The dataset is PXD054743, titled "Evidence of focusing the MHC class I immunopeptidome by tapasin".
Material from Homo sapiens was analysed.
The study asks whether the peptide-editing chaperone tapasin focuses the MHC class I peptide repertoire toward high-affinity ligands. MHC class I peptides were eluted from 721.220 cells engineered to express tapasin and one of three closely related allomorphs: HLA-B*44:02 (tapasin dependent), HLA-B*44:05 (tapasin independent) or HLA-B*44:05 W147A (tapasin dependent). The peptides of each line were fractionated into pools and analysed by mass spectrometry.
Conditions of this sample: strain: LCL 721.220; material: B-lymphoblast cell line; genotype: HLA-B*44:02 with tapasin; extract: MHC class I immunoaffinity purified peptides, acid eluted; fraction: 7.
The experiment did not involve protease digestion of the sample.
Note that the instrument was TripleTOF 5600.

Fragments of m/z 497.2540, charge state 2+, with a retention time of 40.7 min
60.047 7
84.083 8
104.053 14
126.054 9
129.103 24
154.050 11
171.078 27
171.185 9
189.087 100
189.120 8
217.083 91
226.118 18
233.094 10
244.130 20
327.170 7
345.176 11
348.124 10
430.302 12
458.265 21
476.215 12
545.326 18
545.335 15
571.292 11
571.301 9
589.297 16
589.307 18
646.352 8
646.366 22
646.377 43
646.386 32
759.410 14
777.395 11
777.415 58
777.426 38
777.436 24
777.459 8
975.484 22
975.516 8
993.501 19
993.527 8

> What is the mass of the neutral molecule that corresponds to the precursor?
992.493 Da = 2 × (m/z − 1.00728).

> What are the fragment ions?
- 189.120: y(2)
- 430.302: y(4)
- 545.326: y(5)
- 646.377: y(6)
- 777.415: y(7)
- 217.083: b(2)
- 348.124: b(3)
- 759.410: y(7)-H2O
- 189.087: a(2)
- 233.094: internal-MT
- 244.130: internal-DK
- 345.176: internal-TDK
- 476.215: internal-MTDK
- 104.053: imm M

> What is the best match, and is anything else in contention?
SEMTDKLGL [near certain, 99%]